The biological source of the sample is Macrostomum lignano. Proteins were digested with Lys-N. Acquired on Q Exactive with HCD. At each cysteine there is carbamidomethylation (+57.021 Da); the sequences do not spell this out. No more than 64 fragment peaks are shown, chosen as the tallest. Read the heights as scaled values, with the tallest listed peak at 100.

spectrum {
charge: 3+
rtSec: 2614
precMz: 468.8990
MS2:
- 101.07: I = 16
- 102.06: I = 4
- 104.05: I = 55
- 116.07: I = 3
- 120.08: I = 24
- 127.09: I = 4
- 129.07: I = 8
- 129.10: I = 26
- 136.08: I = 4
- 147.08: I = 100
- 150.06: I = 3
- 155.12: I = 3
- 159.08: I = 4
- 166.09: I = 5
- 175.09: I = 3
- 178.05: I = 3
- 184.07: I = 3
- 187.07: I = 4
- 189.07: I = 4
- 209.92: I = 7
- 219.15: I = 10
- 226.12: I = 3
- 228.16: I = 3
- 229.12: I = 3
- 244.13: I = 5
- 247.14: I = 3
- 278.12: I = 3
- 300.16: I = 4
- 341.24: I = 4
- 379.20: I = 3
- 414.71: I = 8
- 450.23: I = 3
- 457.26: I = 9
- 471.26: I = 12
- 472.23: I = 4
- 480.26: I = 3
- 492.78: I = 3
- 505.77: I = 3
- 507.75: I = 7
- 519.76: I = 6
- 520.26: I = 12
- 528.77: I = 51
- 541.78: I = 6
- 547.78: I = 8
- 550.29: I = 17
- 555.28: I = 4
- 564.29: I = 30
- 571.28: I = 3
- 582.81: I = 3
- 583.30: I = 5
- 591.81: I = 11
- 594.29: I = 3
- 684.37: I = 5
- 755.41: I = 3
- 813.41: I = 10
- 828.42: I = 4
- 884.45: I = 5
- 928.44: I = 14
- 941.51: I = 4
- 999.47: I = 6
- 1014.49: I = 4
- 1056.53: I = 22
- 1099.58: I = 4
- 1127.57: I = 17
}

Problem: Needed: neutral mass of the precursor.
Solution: 1403.675 Da [(m/z − 1.00728) × 3].

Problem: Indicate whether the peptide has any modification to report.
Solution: No, none.

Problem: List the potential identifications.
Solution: KDELRDALDAMGA
Confidence: 99%
Close rivals: none close

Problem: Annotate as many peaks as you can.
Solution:
102.06 → Imm-E
104.05 → Imm-M
129.07 → y2-H2O
147.08 → y2
159.08 → DA-CO internal
187.07 → DA internal
189.07 → MG internal
226.12 → b2-H2O
229.12 → LD internal
244.13 → b2
278.12 → y3
300.16 → DAL internal
379.20 → b6++
414.71 → b7++
471.26 → b8++
519.76 → b9-H2O++
520.26 → b9-NH3++
528.77 → b9++
555.28 → b10-H2O++
564.29 → b10++
828.42 → b7
941.51 → b8
1056.53 → b9
1099.58 → a10
1127.57 → b10

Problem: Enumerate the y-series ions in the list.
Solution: y2 and y3.

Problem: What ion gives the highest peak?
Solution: The ion y2 gives the peak at m/z 147.08; it corresponds to the last 2 residues (GA), charge 1+.

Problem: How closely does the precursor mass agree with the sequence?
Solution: The m/z should be 468.8978 in theory, so the error is +2.6 ppm.

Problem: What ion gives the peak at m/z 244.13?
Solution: m/z 244.13 is labelled b2, which refers to the first 2 residues (KD), charge 1+.